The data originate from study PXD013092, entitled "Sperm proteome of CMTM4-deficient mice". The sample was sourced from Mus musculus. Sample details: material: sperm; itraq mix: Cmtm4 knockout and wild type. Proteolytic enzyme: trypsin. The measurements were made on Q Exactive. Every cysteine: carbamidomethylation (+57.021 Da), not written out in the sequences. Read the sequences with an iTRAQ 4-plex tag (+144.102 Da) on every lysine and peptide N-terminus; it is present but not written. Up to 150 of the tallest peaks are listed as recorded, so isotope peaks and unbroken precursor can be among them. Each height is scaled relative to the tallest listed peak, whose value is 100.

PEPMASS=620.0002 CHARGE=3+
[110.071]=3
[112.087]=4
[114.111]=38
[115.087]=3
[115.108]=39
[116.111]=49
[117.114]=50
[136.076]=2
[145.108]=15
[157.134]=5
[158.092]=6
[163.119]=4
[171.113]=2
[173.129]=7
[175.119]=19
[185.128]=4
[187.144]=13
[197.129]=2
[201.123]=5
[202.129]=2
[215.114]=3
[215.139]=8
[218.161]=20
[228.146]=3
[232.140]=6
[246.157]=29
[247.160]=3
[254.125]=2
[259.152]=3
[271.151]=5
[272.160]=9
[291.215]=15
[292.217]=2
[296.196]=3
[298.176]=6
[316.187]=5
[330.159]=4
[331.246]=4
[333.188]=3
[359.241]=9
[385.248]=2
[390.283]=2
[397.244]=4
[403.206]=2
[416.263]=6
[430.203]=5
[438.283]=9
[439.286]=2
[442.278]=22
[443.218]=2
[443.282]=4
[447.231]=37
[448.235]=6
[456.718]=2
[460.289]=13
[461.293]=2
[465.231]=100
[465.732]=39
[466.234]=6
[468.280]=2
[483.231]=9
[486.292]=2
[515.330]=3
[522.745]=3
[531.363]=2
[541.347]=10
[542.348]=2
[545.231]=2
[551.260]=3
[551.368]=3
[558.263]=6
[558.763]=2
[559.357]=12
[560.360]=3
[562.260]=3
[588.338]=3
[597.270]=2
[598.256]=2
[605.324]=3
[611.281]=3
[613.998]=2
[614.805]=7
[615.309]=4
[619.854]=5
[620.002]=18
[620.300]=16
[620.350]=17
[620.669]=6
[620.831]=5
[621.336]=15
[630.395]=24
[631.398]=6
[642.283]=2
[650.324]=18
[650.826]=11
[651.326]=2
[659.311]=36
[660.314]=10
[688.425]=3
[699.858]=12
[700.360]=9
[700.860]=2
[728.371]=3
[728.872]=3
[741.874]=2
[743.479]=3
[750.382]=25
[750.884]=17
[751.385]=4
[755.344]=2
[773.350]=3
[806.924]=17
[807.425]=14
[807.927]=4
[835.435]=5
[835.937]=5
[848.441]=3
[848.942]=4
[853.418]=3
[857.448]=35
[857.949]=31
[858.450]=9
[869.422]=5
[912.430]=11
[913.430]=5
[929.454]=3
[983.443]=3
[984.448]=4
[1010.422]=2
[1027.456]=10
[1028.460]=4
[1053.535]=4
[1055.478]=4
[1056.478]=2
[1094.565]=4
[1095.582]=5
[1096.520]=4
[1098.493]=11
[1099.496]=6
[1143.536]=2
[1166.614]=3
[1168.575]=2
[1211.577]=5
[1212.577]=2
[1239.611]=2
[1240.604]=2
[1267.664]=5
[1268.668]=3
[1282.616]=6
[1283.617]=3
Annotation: y1 +R (175.119); y2 +G (232.140); y3 +T (333.188); y4 +N (447.231); y5 +D (562.260); y6 +P (659.311); y6^2+ (330.159); y9 +GGR (929.454); y9^2+ (465.231); y10^2+ +D (522.745); y11^2+ +A (558.263); y12^2+ +L (614.805); y13^2+ +A (650.324); y14^2+ +V (699.858); y15^2+ +T (750.382); y16^2+ +I (806.924); b1 +T (246.157); b2 +I (359.241); b3 +T (460.289); b4 +V (559.357); b5 +A (630.395); b6 +L (743.479); y1-17 (158.092); y2-17 (215.114); y4-17 (430.203); y5-17 (545.231); y6-17 (642.283); y9-17 (912.430); y9-17^2+ (456.718); y10-17 (1027.456); y11-17 (1098.493); y12-17 (1211.577); y13-17 (1282.616); y15-17^2+ (741.874); b3-18 (442.278); b4-18 (541.347); a1 (218.161); a2 (331.246); a4 (531.363); p-18^3+ (613.998); p^3+ (620.002); int. AL-28 (157.134); int. VA (171.113); int. TV-28 (173.129); int. AL (185.128); int. IT-28 (187.144); int. IT-18 (197.129); int. TV (201.123); int. IT (215.139); int. GGR (271.151); int. TVA (272.160); int. RPDN (483.231); Imm-R-17 (112.087); intact tag (145.108); reporter ion (114.111); reporter ion (115.108); reporter ion (116.111); reporter ion (117.114); b1 isotope (247.160); b3-18 isotope (443.282); y4 isotope (448.235); b3 isotope (461.293); y9^2+ isotope (465.732); y9^2+ 2nd isotope (466.234); b4-18 isotope (542.348); y11^2+ isotope (558.763); b4 isotope (560.360); y12^2+ isotope (615.309); b5 isotope (631.398); y13^2+ isotope (650.826); y13^2+ 2nd isotope (651.326); y6 isotope (660.314); y14^2+ isotope (700.360); y14^2+ 2nd isotope (700.860); y15^2+ isotope (750.884); y15^2+ 2nd isotope (751.385); y16^2+ isotope (807.425); y16^2+ 2nd isotope (807.927); y9-17 isotope (913.430); y10-17 isotope (1028.460); y11-17 isotope (1099.496); y12-17 isotope (1212.577); y13-17 isotope (1283.617)
Leading candidate: TITVALADGGRPDNTGR
Match confidence: very strong
PTMs: only the fixed ones; Formula: C74[13C]3H132N25[15N]O27; Calculated monoisotopic mass: 1856.9826 Da; Mass error: -2.1 ppm; Intensity explained: 74%; Backbone bonds with an ion: 14 of 16; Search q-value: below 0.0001; Order taken from the database: G9-R11